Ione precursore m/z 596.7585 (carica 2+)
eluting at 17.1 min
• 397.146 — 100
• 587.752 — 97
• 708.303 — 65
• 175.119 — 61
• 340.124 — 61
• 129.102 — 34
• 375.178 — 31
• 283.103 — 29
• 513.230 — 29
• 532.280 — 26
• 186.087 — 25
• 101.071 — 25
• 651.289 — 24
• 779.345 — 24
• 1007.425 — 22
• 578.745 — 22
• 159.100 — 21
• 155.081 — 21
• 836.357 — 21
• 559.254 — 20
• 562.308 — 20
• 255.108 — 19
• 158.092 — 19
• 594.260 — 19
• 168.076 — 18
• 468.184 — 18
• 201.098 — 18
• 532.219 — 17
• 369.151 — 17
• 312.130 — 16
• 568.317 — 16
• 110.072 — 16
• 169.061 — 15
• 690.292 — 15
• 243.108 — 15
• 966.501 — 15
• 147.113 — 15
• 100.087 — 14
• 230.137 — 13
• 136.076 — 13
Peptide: QGGGGGAGGGSGW(+31.99)R
Confidence: probable
Modifications: dioxidation on W13
Chemical formula: C46H69N19O19
Intensity explained: 65%
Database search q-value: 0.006
Ion assignments: 101.071 = a1; 158.092 = a2; 168.076 = b2-H2O; 169.061 = b2-NH3; 175.119 = y1; 186.087 = b2; 243.108 = b3; 283.103 = b4-NH3; 340.124 = b5-NH3; 375.178 = y2-H2O; 397.146 = b6-NH3; 468.184 = b7-NH3; 587.752 = precursor-H2O++; 594.260 = y5; 651.289 = y6; 690.292 = y7-H2O; 708.303 = y7; 779.345 = y8; 836.357 = y9; 1007.425 = y12

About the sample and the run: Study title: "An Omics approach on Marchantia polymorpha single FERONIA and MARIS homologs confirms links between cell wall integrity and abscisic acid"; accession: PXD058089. Sample organism: Marchantia polymorpha. Recorded for this sample: run type: fraction series; material: thallus with rhizoids; pooled conditions: Tak-1, Tak-2, Mpfer-1, Mpmri-1; extract: strong cation exchange fractionation; fraction: SCX fraction 8. The enzyme used for digestion was trypsin. Tandem mass spectra were obtained on Q Exactive Plus by means of HCD fragmentation.